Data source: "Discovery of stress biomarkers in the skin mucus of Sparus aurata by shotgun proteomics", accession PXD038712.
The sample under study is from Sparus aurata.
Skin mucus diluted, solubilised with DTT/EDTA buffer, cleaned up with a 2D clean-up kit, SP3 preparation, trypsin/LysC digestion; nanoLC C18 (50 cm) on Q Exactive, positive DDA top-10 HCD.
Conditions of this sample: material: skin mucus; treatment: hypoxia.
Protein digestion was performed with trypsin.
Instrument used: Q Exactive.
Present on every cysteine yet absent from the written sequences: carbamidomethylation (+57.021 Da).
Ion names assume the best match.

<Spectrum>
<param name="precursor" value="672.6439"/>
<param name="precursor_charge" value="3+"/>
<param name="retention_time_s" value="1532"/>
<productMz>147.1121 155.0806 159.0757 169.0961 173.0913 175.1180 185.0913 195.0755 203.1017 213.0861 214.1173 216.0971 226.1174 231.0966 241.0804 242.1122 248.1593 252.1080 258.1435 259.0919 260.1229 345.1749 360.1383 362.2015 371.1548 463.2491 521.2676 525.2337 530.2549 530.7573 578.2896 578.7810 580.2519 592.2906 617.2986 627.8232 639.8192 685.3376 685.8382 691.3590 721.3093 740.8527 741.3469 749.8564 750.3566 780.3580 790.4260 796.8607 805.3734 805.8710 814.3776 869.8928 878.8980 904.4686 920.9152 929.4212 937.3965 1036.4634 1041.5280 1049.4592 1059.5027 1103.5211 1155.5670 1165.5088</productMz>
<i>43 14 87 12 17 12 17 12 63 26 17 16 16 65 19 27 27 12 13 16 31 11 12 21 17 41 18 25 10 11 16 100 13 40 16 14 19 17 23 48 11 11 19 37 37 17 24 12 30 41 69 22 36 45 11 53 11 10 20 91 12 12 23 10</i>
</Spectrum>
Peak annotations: {"147.1121": "y1", "248.1593": "y2", "362.2015": "y3", "463.2491": "y4", "592.2906": "y5", "691.3590": "y6", "790.4260": "y7", "904.4686": "y8", "1041.5280": "y9", "521.2676": "y9²⁺", "1155.5670": "y10", "578.2896": "y10²⁺", "627.8232": "y11²⁺", "685.3376": "y12²⁺", "749.8564": "y13²⁺", "814.3776": "y14²⁺", "878.8980": "y15²⁺", "929.4212": "y16²⁺", "159.0757": "b2", "260.1229": "b3", "345.1749": "y3-NH3", "173.0913": "y3-NH3²⁺", "740.8527": "y13-H2O²⁺", "741.3469": "y13-NH3²⁺", "805.3734": "y14-H2O²⁺", "805.8710": "y14-NH3²⁺", "869.8928": "y15-H2O²⁺", "920.9152": "y16-NH3²⁺", "242.1122": "b3-H2O", "371.1548": "b4-H2O", "203.1017": "int(TE-CO)", "213.0861": "int(TE-H2O)", "214.1173": "int(VN)", "216.0971": "int(TN)", "231.0966": "int(TE)", "241.0804": "int(EE-H2O)", "252.1080": "int(NH)", "259.0919": "int(EE)", "360.1383": "int(TEE)", "685.8382": "y12²⁺ M+1", "750.3566": "y13²⁺ M+1"}
Sequences that fit:
  SATEEEDVNHNVVETNTK (confident, 99%)
PTMs: none | Formula: C81H130N24O36 | Calculated monoisotopic mass: 2014.9080 Da | Precursor error: +0.9 ppm | Intensity explained: 72% | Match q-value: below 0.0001 | Protein: M-phase phosphoprotein 6 (mphosph6, A0A671TJ16) | Organism: Sparus aurata | Neutral mass: 2014.910 Da | Order not shown by the fragments: S1-A2